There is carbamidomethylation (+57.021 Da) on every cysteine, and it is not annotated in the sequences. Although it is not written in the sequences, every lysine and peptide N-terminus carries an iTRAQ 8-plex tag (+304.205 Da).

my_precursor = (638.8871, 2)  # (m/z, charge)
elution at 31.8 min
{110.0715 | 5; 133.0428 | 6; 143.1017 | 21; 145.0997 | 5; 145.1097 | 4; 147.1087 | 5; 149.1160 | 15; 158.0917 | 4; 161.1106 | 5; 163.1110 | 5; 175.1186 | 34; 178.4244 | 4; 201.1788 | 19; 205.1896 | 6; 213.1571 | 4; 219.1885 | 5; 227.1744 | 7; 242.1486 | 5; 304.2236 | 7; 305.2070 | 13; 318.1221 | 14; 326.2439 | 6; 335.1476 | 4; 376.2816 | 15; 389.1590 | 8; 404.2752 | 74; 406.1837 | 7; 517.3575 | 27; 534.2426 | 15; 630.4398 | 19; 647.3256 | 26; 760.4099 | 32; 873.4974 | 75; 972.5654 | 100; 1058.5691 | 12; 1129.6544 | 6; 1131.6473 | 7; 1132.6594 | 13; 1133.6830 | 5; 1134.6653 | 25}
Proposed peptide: VILIQACR
Est. probability: 0.95
PTMs: only the fixed ones | Theoretical neutral mass: 1275.7640 Da | Precursor error: -3.4 ppm | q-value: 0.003 | Measured neutral mass: 1275.760 Da | Order taken from the database: none
What each peak is:
{110.0715 | 5 [?]; 133.0428 | 6 [imm(C(cam))]; 143.1017 | 21 [?]; 145.0997 | 5 [?]; 145.1097 | 4 [?]; 147.1087 | 5 [?]; 149.1160 | 15 [?]; 158.0917 | 4 [y1-NH3]; 161.1106 | 5 [?]; 163.1110 | 5 [?]; 175.1186 | 34 [y1]; 178.4244 | 4 [?]; 201.1788 | 19 [?]; 205.1896 | 6 [?]; 213.1571 | 4 [?]; 219.1885 | 5 [?]; 227.1744 | 7 [internal IL]; 242.1486 | 5 [internal IQ]; 304.2236 | 7 [?]; 305.2070 | 13 [?]; 318.1221 | 14 [y2-NH3]; 326.2439 | 6 [?]; 335.1476 | 4 [y2]; 376.2816 | 15 [a1]; 389.1590 | 8 [y3-NH3]; 404.2752 | 74 [b1]; 406.1837 | 7 [y3]; 517.3575 | 27 [b2]; 534.2426 | 15 [y4]; 630.4398 | 19 [b3]; 647.3256 | 26 [y5]; 760.4099 | 32 [y6]; 873.4974 | 75 [y7]; 972.5654 | 100 [?]; 1058.5691 | 12 [?]; 1129.6544 | 6 [?]; 1131.6473 | 7 [?]; 1132.6594 | 13 [?]; 1133.6830 | 5 [?]; 1134.6653 | 25 [?]}

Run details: The proteins were cleaved with trypsin. Data were collected on Q Exactive.